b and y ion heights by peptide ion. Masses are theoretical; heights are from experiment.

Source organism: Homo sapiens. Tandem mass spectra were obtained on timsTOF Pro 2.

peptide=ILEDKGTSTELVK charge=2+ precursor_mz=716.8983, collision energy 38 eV
227.175[0.43] = b2;
359.265[1.00] = y3;
471.245[0.53] = b4;
589.356[0.23] = y5;
656.361[0.41] = b6;
676.388[0.56] = y6;
834.457[0.11] = y8;
844.441[0.27] = b8;
1074.531[0.11] = b10;
1077.579[0.27] = y10;
1187.615[0.11] = b11;
1206.621[0.77] = y11

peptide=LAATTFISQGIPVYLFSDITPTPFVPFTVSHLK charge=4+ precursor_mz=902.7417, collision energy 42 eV
256.166[0.12] = b3;
260.197[0.15] = y2;
357.213[0.03] = b4;
397.256[0.30] = y3;
416.240[0.07] = y7++;
458.261[0.15] = b5;
464.766[0.24] = y8++;
484.288[0.16] = y4;
514.300[0.38] = y9++;
583.356[0.16] = y5;
587.835[0.30] = y10++;
605.329[0.17] = b6;
636.361[0.81] = y11++;
684.404[0.33] = y6;
686.885[0.08] = y12++;
718.413[0.12] = b7;
735.411[0.23] = y13++;
785.935[0.32] = y14++;
831.472[0.21] = y7;
842.477[0.10] = y15++;
928.525[1.00] = y8;
933.504[0.08] = b9;
943.507[0.03] = y17++;
990.525[0.15] = b10;
1017.041[0.08] = y18++;
1027.594[0.07] = y9;
1103.609[0.07] = b11;
1155.115[0.18] = y20++;
1174.662[0.16] = y10;
1253.175[0.03] = y22++;
1271.715[0.29] = y11;
1299.731[0.27] = b13;
1338.228[0.03] = y24++;
1372.762[0.13] = y12;
1445.773[0.03] = y26++;
1462.794[0.12] = b14;
1469.815[0.32] = y13;
1570.863[0.06] = y14;
1683.947[0.03] = y15

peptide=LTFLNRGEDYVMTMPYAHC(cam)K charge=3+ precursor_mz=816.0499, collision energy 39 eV
362.207[1.00] = b3;
388.181[0.56] = y6++;
444.202[0.63] = y3;
453.702[0.11] = y7++;
515.240[0.27] = y4;
523.767[0.28] = b9++;
605.299[0.34] = b10++;
678.303[0.34] = y5;
775.356[0.28] = y6;
906.396[0.12] = y7;
1007.444[0.27] = y8;
1046.526[0.28] = b9;
1070.503[0.71] = b18++;
1116.505[0.22] = y18++;
1138.484[0.12] = y9;
1167.029[0.18] = y19++;
1209.590[0.70] = b10;
1308.658[0.39] = b11;
1671.787[0.12] = b14

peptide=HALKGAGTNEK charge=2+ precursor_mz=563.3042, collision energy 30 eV
209.103[0.70] = b2;
276.155[1.00] = y2;
322.187[0.30] = b3;
390.198[0.36] = y3;
507.304[0.16] = b5;
548.267[0.61] = y5;
676.326[0.64] = y7;
804.421[0.74] = y8;
850.453[0.93] = b9;
917.505[0.99] = y9

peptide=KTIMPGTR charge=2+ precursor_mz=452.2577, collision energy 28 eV
276.167[0.18] = y2;
333.188[0.51] = y3;
343.234[0.12] = b3;
430.241[0.56] = y4;
474.274[0.28] = b4;
561.281[0.51] = y5;
674.365[0.92] = y6;
775.413[1.00] = y7

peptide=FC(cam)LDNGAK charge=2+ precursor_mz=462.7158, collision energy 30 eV
308.106[0.18] = b2;
389.214[0.32] = y4;
421.190[0.13] = b3;
504.241[0.37] = y5;
617.325[1.00] = y6;
777.356[0.40] = y7

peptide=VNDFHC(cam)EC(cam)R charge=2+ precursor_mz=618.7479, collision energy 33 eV
329.146[0.43] = b3;
464.192[0.60] = y3;
613.273[0.47] = b5;
624.223[0.74] = y4;
761.282[1.00] = y5;
908.350[0.23] = y6

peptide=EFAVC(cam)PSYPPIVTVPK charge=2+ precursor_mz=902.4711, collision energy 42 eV
244.166[1.00] = y2;
343.234[0.44] = y3;
348.155[0.74] = b3;
447.224[0.29] = b4;
543.350[0.62] = y5;
607.254[0.54] = b5;
704.307[0.28] = b6;
753.487[0.12] = y7;
850.540[0.70] = y8;
954.403[0.12] = b8;
1013.603[0.28] = y9;
1100.635[0.40] = y10;
1197.688[0.45] = y11;
1357.718[0.49] = y12;
1527.824[0.24] = y14

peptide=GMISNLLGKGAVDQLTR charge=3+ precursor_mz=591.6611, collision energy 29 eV
389.251[0.32] = y3;
494.283[0.69] = y9++;
517.309[0.69] = y4;
522.793[0.54] = y10++;
579.336[0.32] = y11++;
616.312[0.15] = b6;
632.336[0.94] = y5;
635.878[0.83] = y12++;
731.405[0.90] = y6;
736.415[0.32] = y14++;
792.957[1.00] = y15++;
802.442[0.14] = y7;
859.463[0.14] = y8;
971.534[0.26] = b10

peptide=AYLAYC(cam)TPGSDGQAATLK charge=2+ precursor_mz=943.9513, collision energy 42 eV
235.108[0.75] = b2;
348.192[0.47] = b3;
361.245[0.24] = y3;
419.229[0.53] = b4;
432.282[0.56] = y4;
503.319[0.23] = y5;
582.292[0.37] = b5;
631.377[0.18] = y6;
688.399[0.18] = y7;
742.323[0.11] = b6;
843.371[0.49] = b7;
890.458[0.47] = y9;
947.479[0.09] = y10;
997.445[0.37] = b9;
1044.532[1.00] = y11;
1145.580[0.36] = y12;
1305.610[0.38] = y13;
1468.674[0.10] = y14;
1539.711[0.09] = y15